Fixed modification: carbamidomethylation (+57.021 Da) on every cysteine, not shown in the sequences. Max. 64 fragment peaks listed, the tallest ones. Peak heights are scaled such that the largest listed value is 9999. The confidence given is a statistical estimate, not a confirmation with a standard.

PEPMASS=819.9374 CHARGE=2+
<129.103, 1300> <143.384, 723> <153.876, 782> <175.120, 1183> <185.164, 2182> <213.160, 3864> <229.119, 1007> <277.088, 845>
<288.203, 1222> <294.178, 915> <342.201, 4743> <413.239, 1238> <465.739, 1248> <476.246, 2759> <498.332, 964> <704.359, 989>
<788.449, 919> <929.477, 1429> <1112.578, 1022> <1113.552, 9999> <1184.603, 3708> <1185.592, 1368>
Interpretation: LVEIAPSPQLDEATR
Match probability: 99%
Other possibilities: none close
Formula: C71H119N19O25 | Mass error: -1.3 ppm | Matched intensity: 75% | Bond coverage: 8 of 14 | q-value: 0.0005 | Source protein: Biotin carboxylase (lpg2664, Q5ZS55) | Residues: 237-251 | Species: Legionella pneumophila | Order taken from the database: L1-V2, P6-S7, P8-Q9, L10-D11, E12-T14
Peak identities: y1 at 175.120; y4 at 476.246; y6 at 704.359; y8 at 929.477; y10 at 1113.552; y11 at 1184.603; b2 at 213.160; b3 at 342.201; a2 at 185.164; VE internal at 229.119; VEIA internal at 413.239

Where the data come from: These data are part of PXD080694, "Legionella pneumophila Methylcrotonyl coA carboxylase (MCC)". The study's record names Legionella pneumophila subsp. pneumophila and Legionella pneumophila subsp. pneumophila str. Philadelphia 1. Sample conditions: strain: Philadelphia 1 (ATCC 33152); extract: StrepXT affinity purification, SDS-PAGE gel band. Digest: trypsin. The measurements were made on Orbitrap Exploris 240.